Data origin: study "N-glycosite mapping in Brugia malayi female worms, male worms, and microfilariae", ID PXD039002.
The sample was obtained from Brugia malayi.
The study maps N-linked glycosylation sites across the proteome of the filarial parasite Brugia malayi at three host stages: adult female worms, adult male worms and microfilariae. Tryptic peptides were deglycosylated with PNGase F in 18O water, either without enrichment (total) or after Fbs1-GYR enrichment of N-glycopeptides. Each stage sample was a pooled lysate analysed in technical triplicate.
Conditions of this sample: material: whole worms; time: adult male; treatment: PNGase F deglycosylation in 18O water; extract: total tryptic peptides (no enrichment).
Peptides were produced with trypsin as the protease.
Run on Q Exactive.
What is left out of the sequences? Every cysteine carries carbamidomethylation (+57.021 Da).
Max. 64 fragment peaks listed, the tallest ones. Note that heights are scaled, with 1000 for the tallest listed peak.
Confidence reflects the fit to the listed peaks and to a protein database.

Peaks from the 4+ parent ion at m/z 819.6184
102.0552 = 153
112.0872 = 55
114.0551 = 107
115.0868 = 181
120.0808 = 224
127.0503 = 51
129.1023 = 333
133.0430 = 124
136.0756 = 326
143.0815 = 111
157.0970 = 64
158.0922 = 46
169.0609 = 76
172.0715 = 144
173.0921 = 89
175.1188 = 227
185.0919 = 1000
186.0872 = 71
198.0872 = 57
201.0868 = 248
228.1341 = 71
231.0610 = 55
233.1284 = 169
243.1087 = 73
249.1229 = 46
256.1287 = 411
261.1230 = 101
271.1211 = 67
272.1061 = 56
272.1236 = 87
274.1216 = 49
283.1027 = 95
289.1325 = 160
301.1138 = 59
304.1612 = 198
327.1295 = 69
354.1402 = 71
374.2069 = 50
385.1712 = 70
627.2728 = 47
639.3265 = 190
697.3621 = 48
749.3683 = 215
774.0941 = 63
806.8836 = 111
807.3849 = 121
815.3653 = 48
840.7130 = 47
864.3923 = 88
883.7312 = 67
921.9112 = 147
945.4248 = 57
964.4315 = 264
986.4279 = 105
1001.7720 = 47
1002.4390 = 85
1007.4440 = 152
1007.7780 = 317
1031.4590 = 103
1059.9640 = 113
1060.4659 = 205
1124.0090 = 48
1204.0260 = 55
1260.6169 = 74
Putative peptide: [+42.0106]-AAAEGNAELCKFEDDDGYPYLEVSREER - very strong
Chemical formula: C139H207N37O53S
Precursor error: +2.6 ppm
Cleavages seen: 18 of 27
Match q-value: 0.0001
Organism: Brugia malayi
Measured neutral mass: 3274.444 Da
Residues the ladder does not order: N6-A7, G17-Y18, P19-E26
Annotated peaks:
- imm(E), 102.06
- imm(R-NH3), 112.09
- b(1), 114.06
- internal AA-CO, 115.09
- imm(F), 120.08
- imm(C(cam)), 133.04
- imm(Y), 136.08
- internal AA, 143.08
- a(2), 157.10
- y(1)-NH3, 158.09
- internal GN, 172.07
- internal AE-CO, 173.09
- y(1), 175.12
- b(2), 185.09
- internal NA, 186.09
- internal AE, 201.09
- a(3), 228.13
- internal DD, 231.06
- internal YP-CO, 233.13
- internal GNA, 243.11
- b(3), 256.13
- internal YP, 261.12
- internal AAE, 272.12
- internal LC, 274.12
- internal EGN-H2O, 283.10
- internal CK, 289.13
- internal EGN, 301.11
- y(2), 304.16
- internal PYL, 374.21
- b(4), 385.17
- b(7), 627.27
- y(10)^2, 639.33
- y(12)^2, 749.37
- y(13)^2, 806.88
- y(13)^2 isotope, 807.38
- precursor-NH3^4, 815.37
- y(20)^3, 840.71
- y(14)^2, 864.39
- y(21)^3, 883.73
- y(15)^2, 921.91
- y(23)^3, 945.42
- y(24)^3, 964.43
- y(16)^2, 986.43
- y(25)^3, 1007.44
- y(25)^3 isotope, 1007.78
- y(17)^2, 1059.96
- y(17)^2 isotope, 1060.47
- y(18)^2, 1124.01
- y(19)^2, 1204.03
- y(10)-NH3, 1260.62